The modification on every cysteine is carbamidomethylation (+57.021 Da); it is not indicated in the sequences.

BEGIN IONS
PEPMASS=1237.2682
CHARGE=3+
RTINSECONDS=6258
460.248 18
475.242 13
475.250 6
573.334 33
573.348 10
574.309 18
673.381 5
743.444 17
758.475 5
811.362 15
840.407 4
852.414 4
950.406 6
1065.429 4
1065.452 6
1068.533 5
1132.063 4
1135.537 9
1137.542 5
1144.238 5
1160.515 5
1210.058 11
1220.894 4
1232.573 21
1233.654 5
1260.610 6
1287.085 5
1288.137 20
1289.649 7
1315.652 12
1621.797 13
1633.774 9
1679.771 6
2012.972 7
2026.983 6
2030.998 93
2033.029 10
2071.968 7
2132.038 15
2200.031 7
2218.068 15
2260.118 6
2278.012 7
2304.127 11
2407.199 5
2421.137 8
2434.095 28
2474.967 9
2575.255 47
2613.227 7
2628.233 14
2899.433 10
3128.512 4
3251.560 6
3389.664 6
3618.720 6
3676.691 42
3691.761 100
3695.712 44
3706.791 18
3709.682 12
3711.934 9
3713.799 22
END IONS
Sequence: TYGFLNDPNLPAFQTPPSQGWSTADW(kyn)AGIIGDIR
Estimated probability: 20%
Also possible: TYGFLNDPNLPAFQTPPSQGW(kyn)STADWAGIIGDIR (15%); none of these (65%)
These differ only in where the modification sits.
Marked peaks (best match): 460.25 y4; 573.33 y5; 743.44 y7; 811.36 b7; 1135.54 b10; 1232.57 b11; 1288.14 y24²⁺; 1621.80 y15; 2012.97 y19-H2O; 2031.00 y19; 2071.97 b19-NH3; 2132.04 y20; 2260.12 y21; 2407.20 y22; 2575.26 y24; 2899.43 y27; 3128.51 y29

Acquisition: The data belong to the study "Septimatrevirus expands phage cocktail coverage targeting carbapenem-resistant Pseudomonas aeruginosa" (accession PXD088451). Proteins extracted in SDT buffer at 95°C, FASP digestion with trypsin, peptides extracted with formic acid/acetonitrile into PEG-preloaded vials; nanoLC (RSLC, 2-column, 108 min) DDA on timsTOF HT. Peptides were produced with trypsin as the protease. Instrument for these spectra: timsTOF HT.